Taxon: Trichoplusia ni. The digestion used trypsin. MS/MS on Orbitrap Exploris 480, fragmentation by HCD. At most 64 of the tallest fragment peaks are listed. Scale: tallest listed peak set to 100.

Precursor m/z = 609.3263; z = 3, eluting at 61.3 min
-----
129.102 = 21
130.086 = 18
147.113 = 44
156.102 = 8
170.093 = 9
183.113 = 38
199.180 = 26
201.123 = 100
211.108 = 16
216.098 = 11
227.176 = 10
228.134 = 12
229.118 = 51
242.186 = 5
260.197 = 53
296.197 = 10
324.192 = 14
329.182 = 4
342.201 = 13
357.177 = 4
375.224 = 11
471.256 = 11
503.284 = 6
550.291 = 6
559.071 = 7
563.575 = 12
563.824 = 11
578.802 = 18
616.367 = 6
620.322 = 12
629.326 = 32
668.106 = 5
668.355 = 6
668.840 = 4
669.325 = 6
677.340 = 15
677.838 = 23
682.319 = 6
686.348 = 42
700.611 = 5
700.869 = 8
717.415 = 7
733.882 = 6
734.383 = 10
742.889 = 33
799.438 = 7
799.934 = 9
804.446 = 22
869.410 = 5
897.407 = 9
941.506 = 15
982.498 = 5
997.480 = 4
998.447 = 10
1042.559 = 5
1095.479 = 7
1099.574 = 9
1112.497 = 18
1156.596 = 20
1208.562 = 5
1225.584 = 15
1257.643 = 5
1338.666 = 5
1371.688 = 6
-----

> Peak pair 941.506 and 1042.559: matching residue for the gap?
The gap is 101.053, which matches threonine (T), residue mass 101.048.

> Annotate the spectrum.
| m/z | ion |
|---|---|
| 147.11 | y1 +K |
| 260.20 | y2 +I |
| 375.22 | y3 +D |
| 503.28 | y4 +Q |
| 616.37 | y5 +L |
| 717.42 | y6 +T |
| 804.45 | y7 +S |
| 941.51 | y8 +H |
| 471.26 | y8^2 |
| 1042.56 | y9 +T |
| 1099.57 | y10 +G |
| 550.29 | y10^2 |
| 1156.60 | y11 +G |
| 578.80 | y11^2 |
| 1257.64 | y12 +T |
| 629.33 | y12^2 |
| 1371.69 | y13 +N |
| 686.35 | y13^2 |
| 742.89 | y14^2 +L |
| 799.44 | y15^2 +I |
| 229.12 | b2 +EV |
| 342.20 | b3 +I |
| 129.10 | y1-H2O |
| 130.09 | y1-NH3 |
| 242.19 | y2-H2O |
| 620.32 | y12-H2O^2 |
| 677.34 | y13-H2O^2 |
| 677.84 | y13-NH3^2 |
| 733.88 | y14-H2O^2 |
| 211.11 | b2-H2O |
| 324.19 | b3-H2O |
| 201.12 | a2 |
| 199.18 | int(IL-CO) |
| 216.10 | int(NT) |
| 227.18 | int(IL) |
| 228.13 | int(LN) |
| 329.18 | int(LNT) |
| 357.18 | int(LQD) |
| 734.38 | y14-H2O^2 M+1 |
| 799.93 | y15^2 M+1 |

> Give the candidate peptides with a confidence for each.
EVILNTGGTHSTLQDIK (confidence 0.99)

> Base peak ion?
m/z 201.123 represents a2, namely the first 2 residues (EV), charge 1+, minus CO.

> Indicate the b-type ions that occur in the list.
b2 and b3.

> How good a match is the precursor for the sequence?
The expected m/z is 609.3267, making the error -0.6 ppm.